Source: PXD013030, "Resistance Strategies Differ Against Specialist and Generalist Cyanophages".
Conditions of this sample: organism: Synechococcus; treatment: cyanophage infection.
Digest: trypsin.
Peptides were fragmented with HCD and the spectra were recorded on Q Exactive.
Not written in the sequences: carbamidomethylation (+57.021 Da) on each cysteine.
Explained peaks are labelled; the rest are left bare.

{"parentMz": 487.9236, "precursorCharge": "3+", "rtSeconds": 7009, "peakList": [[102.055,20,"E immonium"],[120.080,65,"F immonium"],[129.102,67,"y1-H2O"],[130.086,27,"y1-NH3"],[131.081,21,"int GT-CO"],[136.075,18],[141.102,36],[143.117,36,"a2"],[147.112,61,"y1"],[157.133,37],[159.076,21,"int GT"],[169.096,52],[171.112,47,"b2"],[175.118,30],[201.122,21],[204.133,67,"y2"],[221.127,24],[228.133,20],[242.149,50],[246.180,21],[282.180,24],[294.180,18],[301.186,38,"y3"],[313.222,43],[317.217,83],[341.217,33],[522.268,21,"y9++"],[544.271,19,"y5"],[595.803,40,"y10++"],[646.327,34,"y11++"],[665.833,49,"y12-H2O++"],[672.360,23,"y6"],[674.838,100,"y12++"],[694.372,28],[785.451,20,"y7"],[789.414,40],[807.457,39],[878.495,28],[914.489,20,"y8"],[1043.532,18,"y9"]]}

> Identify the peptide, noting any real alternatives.
LGTFEELKENPGK
Assignment confidence: high
Not ruled out: none

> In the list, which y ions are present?
y1, y2, y3, y5, y6, y7, y8, y9, y10, y11 and y12.

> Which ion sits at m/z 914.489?
Peak at m/z 914.489, assigned y8: the last 8 residues (ELKENPGK), charge 1+.